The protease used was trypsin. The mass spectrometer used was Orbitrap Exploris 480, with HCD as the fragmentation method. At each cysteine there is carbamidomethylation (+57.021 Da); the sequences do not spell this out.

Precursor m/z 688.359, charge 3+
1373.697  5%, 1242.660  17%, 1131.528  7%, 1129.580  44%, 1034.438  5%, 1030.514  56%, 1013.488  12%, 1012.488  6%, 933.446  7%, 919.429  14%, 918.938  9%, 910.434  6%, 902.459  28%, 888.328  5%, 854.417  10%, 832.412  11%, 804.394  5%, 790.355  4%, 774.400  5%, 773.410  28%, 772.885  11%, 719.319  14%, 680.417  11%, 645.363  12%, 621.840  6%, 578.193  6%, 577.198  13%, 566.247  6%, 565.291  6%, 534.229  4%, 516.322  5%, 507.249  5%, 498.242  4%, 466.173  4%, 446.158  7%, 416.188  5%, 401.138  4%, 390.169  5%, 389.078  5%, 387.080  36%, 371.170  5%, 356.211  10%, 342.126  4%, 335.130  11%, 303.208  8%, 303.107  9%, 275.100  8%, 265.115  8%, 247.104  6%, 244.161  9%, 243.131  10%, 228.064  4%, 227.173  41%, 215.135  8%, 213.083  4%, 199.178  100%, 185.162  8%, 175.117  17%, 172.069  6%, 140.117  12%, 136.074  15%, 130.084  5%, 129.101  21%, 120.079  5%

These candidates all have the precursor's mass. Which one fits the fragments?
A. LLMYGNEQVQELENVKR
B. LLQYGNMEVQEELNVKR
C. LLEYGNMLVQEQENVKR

Which one? C, LLEYGNMLVQEQENVKR.

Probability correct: 0.99
Peak annotations:
136.074: Y immonium
172.069: internal GN
175.117: y1
199.178: a2
215.135: internal LE-CO
227.173: b2
243.131: internal LE
303.107: internal GNM
303.208: y2
335.130: internal YGN
356.211: b3
416.188: internal GNML
507.249: y8-NH3^2
516.322: y4
565.291: y9^2
621.840: y10^2
645.363: y5
772.885: y13^2
773.410: y6
854.417: y14^2
902.459: y7
910.434: y15-NH3^2
918.938: y15^2
1012.488: y8-H2O
1013.488: y8-NH3
1030.514: y8
1129.580: y9
1242.660: y10
1373.697: y11